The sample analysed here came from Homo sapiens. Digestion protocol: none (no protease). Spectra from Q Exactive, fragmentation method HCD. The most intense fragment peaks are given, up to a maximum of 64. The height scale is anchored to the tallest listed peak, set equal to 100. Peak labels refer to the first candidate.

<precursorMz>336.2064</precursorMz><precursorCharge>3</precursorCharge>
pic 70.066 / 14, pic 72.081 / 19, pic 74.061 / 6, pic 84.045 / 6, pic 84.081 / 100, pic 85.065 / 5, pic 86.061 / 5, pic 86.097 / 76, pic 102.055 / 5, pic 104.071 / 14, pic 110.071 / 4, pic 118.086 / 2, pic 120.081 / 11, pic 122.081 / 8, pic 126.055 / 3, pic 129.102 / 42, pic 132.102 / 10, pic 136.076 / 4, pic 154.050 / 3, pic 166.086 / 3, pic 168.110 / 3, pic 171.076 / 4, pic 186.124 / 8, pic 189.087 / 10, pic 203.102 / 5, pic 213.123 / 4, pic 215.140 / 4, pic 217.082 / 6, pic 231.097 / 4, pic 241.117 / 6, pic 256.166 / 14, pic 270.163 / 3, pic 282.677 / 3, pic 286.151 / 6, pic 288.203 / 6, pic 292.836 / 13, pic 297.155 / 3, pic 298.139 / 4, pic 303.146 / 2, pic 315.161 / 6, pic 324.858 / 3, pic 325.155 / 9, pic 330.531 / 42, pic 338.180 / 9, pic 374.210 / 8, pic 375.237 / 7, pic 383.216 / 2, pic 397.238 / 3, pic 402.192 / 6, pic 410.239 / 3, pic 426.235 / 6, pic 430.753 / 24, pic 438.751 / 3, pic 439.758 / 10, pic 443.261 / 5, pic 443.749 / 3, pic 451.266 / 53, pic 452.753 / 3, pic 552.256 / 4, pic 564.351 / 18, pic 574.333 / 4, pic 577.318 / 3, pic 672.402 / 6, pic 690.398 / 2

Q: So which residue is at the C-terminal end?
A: Leucine or isoleucine (L/I)

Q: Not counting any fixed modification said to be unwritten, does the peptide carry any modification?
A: None to report.

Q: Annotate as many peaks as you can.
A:
y(1) +L 132.102
y(2) +R 288.203
y(3) +Y 451.266
y(4) +I 564.351
y(4)^2 282.677
y(6)^2 +GK 375.237
y(7)^2 +E 439.758
b(4) 443.261
y(7)-H2O^2 430.753
b(2)-NH3 241.117
b(3)-H2O 297.155
b(3)-NH3 298.139
b(4)-NH3 426.235
b(5)-NH3^2 270.163
prec-NH3^3 330.531
internal GK 186.124
imm. E-H2O 84.045
imm. K-NH3 84.081
imm. L/I 86.097
imm. E 102.055
imm. Y 136.076

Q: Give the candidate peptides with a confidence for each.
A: KEGKIYRL
Confidence: 0.99